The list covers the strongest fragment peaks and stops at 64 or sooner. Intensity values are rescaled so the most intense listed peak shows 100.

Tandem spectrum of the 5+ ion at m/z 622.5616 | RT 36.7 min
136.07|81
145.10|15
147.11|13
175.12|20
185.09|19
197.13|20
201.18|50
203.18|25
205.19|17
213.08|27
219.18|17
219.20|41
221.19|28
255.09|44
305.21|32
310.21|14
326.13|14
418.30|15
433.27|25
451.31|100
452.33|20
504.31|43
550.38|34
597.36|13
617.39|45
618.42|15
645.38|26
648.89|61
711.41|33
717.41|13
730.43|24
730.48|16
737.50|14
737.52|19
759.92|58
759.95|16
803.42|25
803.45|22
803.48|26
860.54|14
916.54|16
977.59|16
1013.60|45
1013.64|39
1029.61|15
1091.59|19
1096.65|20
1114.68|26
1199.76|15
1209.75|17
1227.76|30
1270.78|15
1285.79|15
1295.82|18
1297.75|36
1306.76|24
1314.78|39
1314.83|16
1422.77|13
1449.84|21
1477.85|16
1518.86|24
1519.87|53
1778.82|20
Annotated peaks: y1+ (451.31); y8-NH3++ (645.38); b6-H2O++ (648.89); y9++ (711.41); b7-H2O++ (730.43); b1+ (737.52); y10++ (759.92); y5+ (977.59); b3+ (1013.64); b4-H2O+ (1096.65); b4+ (1114.68); a5+ (1199.76); b5-H2O+ (1209.75); b5+ (1227.76); b6-NH3+ (1297.75); y8+ (1306.76); b6+ (1314.78); b7+ (1477.85); y10+ (1518.86)
Candidate peptides:
  [iTRAQ8plex]-K[iTRAQ8plex]FETLSYLPDLTDEQLRK[iTRAQ8plex]	firm, 99%
Modified residues: an iTRAQ 8-plex tag on the N-terminus, an iTRAQ 8-plex tag on K1 and an iTRAQ 8-plex tag on K18 | Theoretical neutral mass: 3107.7635 Da | Mass error: +2.6 ppm | Share of listed intensity explained: 36% | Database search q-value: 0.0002 | Source protein: Ribulose bisphosphate carboxylase small subunit (rbcS, A0A075M506) | Protein positions: 62-79 | Residues whose order the peaks leave open: F2-E3, L11-D13, E14-R17

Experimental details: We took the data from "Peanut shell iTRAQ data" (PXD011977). Sampled organism(s): Arachis hypogaea. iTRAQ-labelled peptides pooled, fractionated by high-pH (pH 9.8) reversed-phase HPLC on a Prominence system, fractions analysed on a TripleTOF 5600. Enzyme: trypsin. Run on TripleTOF 5600.